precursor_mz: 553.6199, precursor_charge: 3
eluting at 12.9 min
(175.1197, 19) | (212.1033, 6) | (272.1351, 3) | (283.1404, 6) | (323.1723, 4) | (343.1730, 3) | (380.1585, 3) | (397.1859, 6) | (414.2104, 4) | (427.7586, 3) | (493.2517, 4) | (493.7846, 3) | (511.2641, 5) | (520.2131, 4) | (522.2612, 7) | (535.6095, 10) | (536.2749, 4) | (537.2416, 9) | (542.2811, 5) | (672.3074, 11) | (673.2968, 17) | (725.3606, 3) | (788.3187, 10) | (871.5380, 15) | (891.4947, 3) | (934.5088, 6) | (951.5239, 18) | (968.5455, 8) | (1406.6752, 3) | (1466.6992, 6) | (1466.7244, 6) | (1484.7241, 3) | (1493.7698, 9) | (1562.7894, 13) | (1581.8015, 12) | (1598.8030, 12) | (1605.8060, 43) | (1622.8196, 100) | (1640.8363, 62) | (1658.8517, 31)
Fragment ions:
175.1197 → y1 +R
871.5380 → y6
493.7846 → y7++ +D
673.2968 → b7
788.3187 → b8 +D
1484.7241 → b13
427.7586 → y6-NH3++
968.5455 → y7-H2O
1466.7244 → b13-H2O
1658.8517 → parent
Proposed peptides:
1. ETRGGGDDRRDIRR | low, 60%
Measured neutral mass: 1657.838 Da

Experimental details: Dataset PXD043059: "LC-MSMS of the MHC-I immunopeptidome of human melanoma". Sample from Homo sapiens. Note that the peptides were measured with no protease digestion. Note that the instrument was orbitrap.